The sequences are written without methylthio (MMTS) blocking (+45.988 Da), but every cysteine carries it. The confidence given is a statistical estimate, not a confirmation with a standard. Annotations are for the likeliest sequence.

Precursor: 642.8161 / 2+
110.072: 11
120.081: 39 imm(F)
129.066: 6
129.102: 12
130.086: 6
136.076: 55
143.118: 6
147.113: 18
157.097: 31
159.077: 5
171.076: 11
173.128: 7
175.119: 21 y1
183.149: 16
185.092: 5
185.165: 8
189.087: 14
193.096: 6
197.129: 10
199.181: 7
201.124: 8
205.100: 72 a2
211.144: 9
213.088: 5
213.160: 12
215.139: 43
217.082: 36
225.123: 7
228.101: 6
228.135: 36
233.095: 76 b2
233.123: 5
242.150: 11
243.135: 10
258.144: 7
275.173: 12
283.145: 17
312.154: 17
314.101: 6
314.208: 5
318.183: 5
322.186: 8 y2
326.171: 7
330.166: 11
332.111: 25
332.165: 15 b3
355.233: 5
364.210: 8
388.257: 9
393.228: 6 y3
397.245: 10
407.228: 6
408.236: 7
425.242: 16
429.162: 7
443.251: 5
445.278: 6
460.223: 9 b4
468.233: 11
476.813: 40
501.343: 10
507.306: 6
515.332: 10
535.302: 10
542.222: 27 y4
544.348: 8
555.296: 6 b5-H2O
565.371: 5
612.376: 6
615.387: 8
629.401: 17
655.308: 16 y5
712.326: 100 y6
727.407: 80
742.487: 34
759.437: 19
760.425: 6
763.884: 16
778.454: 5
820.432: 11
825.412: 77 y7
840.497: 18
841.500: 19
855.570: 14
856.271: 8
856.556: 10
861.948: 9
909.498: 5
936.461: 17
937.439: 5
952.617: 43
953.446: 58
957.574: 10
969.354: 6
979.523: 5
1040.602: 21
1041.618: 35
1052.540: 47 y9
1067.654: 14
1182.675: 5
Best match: TMVQLGICAFR
ID confidence: 0.99
Modified residues: only the fixed ones
Calculated mass: 1283.6189 Da
Mass error: -0.9 ppm
Matched intensity: 30%
Backbone bonds with an ion: 9 of 10
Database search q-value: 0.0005
Apparently also in the isolation window: EISLLPDNLLR, charge 2, m/z 641.88; its peaks: 243.135 -> b2, 330.166 -> b3, 443.251 -> b4, 515.332 -> y4, 727.407 -> y6, 840.497 -> y7

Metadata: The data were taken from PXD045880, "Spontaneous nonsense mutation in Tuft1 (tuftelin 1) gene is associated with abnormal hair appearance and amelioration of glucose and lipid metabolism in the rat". Sampled organism(s): Rattus norvegicus. Recorded for this sample: strain: BXH6 recombinant inbred; material: liver; genotype: wild type. Proteolytic enzyme: trypsin. MS2 spectra: HCD, acquired on Orbitrap Exploris 480.